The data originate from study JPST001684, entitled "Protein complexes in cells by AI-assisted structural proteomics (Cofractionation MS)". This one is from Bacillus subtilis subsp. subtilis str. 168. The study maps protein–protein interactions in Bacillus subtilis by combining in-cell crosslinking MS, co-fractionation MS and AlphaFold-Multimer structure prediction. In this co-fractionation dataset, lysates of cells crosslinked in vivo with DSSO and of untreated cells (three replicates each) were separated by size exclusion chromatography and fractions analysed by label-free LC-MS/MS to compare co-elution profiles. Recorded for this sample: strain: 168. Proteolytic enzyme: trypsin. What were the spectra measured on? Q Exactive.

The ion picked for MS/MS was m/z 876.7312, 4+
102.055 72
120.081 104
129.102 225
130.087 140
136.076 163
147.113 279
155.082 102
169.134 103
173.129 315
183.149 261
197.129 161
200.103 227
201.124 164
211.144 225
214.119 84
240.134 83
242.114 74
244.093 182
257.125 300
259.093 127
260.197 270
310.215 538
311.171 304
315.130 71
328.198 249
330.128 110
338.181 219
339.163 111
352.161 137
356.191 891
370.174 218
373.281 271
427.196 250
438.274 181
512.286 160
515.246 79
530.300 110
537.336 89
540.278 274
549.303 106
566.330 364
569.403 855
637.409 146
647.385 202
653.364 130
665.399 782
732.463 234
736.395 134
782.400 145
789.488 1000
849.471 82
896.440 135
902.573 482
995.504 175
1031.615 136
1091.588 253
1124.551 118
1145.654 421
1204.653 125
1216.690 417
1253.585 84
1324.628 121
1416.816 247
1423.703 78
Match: QAGVPIVPGSQGIIENVEEAVSLANEIGYPVIIK
Probability correct: 0.99
PTMs: none
Chemical formula: C158H259N39O50
Monoisotopic mass: 3502.8923 Da
Error: +1.0 ppm
Order taken from the database: Q1-A2, P5-I6, P8-G12, I13-V21, S22-L23, P30-V31
Peak annotations: 789.49 [y7], 356.19 [b4], 569.40 [y5], 665.40 [b7], 310.22 [int VPI], 902.57 [y8], 1145.65 [y10], 1216.69 [y11], 566.33 [b6], 173.13 [int SL-CO], 257.13 [b3], 147.11 [y1], 540.28 [int PGSQGI], 373.28 [y3], 260.20 [y2], 183.15 [int PI-CO], 1091.59 [b12], 427.20 [int PGSQG], 328.20 [a4], 1416.82 [y13], 732.46 [y6], 200.10 [b2], 129.10 [y1-H2O], 211.14 [int PI], 338.18 [b4-H2O], 370.17 [int PGSQ], 647.39 [b7-H2O], 244.09 [int EN], 201.12 [int SL], 136.08 [imm(Y)], 197.13 [int VP], 637.41 [a7], 130.09 [y1-NH3], 1031.62 [y9], 259.09 [int EE], 339.16 [b4-NH3], 330.13 [int EEA], 549.30 [b6-NH3], 169.13 [int VP-CO], 155.08 [int PG], 214.12 [int NV], 849.47 [y16-H2O^2], 242.11 [int PGS], 102.06 [imm(E)], 315.13 [int ANE]